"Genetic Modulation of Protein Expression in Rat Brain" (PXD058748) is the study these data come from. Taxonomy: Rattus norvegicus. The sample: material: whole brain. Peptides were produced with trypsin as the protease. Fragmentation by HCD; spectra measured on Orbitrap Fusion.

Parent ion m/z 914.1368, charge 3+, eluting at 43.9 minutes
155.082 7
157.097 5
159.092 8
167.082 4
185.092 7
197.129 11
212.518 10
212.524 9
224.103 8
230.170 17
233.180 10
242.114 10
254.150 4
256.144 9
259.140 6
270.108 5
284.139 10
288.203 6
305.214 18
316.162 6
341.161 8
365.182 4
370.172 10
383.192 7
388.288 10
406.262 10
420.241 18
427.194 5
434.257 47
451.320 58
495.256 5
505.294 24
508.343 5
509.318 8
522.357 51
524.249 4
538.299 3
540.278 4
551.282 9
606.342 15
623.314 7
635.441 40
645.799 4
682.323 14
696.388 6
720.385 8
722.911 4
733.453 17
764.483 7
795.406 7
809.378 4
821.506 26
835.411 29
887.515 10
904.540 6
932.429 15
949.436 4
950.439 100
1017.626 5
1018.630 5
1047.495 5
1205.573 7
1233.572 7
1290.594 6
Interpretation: (tmtpro)-EATNDDPWGPSGQLM(ox)GEIAK(tmtpro), 90%
Modifications: a TMTpro tag on the N-terminus, oxidation on M15 and a TMTpro tag on K20
Elemental formula: C106[13C]14H188N26[15N]4O40S
Calculated mass: 2739.3671 Da
Error: +7.8 ppm
Cleavages seen: 14 of 19
Observed mass: 2739.389 Da
Peak identities: internal GP 155.082 | internal PS-CO 157.097 | imm W 159.092 | internal PS-H2O 167.082 | internal PS 185.092 | internal GPS-H2O 224.103 | internal GPS 242.114 | internal PW-CO 256.144 | internal PW 284.139 | tag ion 305.214 | internal PWG 341.161 | internal PSGQ 370.172 | a1 406.262 | b1 434.257 | y1 451.320 | b2 505.294 | y2 522.357 | b3 606.342 | y3 635.441 | b4 720.385 | y4 764.483 | y5 821.506 | b5 835.411 | y6-CH4SO 904.540 | b6-H2O 932.429 | b6 950.439 | y7-CH4SO 1017.626 | y7-CH4SO iso1 1018.630 | b7 1047.495 | a8 1205.573 | b8 1233.572 | b9 1290.594